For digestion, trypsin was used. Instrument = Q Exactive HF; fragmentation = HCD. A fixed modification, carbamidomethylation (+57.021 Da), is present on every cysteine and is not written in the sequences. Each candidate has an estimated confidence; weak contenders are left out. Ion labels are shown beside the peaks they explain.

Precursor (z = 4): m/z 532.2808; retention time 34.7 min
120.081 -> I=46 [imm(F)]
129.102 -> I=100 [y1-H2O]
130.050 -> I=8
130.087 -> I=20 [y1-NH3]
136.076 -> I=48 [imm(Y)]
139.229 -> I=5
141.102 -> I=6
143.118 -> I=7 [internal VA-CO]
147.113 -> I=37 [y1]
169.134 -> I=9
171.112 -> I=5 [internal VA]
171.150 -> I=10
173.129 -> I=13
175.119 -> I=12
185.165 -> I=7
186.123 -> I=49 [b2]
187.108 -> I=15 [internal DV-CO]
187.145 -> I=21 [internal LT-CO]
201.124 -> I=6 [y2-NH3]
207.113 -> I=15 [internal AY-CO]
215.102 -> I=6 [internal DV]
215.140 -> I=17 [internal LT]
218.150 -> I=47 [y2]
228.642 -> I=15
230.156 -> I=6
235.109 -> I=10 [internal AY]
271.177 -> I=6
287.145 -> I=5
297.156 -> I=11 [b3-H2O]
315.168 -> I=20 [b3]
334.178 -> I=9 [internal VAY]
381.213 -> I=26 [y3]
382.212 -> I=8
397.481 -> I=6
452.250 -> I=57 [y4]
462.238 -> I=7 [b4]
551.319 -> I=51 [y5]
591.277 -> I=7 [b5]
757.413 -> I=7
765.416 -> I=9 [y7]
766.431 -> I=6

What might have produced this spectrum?
GKEFEEGKLTLEDVVAYAK (0.99)

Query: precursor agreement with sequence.
Taking 532.2809 as the calculated m/z, the error equals -0.1 ppm.

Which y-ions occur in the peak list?
y1, y2, y3, y4, y5 and y7.

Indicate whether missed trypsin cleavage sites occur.
Yes: after K2 and K8 (2 in all).